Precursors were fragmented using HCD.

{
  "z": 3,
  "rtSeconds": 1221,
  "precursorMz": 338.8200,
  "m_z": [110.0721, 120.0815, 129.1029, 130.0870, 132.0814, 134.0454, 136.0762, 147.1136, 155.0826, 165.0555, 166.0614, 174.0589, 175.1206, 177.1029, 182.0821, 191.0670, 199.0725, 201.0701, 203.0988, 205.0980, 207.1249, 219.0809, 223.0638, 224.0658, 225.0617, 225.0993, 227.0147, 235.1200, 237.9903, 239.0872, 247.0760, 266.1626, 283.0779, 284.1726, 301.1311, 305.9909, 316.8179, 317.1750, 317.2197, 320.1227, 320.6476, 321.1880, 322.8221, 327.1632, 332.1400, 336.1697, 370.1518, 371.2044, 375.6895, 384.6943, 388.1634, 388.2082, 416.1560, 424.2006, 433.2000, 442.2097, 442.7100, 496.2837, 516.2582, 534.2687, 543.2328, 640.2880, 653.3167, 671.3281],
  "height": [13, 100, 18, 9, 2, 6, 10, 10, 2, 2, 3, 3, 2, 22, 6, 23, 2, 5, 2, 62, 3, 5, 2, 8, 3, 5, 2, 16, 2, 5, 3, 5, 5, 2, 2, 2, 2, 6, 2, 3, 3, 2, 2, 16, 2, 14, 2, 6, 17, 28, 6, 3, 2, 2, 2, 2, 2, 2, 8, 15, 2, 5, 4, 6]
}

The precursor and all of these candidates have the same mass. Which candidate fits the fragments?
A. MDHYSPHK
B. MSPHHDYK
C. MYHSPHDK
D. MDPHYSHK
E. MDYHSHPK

D, i.e. MDPHYSHK.

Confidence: 99%
Peak assignments: 147.1136 y(1) | 284.1726 y(2) | 371.2044 y(3) | 534.2687 y(4) | 671.3281 y(5) | 336.1697 y(5)(2+) | 384.6943 y(6)(2+) | 442.2097 y(7)(2+) | 247.0760 b(2) | 129.1029 y(1)-H2O | 130.0870 y(1)-NH3 | 266.1626 y(2)-H2O | 177.1029 y(3)-H2O(2+) | 516.2582 y(4)-H2O | 653.3167 y(5)-H2O | 327.1632 y(5)-H2O(2+) | 375.6895 y(6)-H2O(2+) | 433.2000 y(7)-H2O(2+) | 219.0809 a(2) | 370.1518 int(HYS-H2O) | 388.1634 int(HYS) | 110.0721 H immonium | 136.0762 Y immonium | 442.7100 y(7)(2+) isotope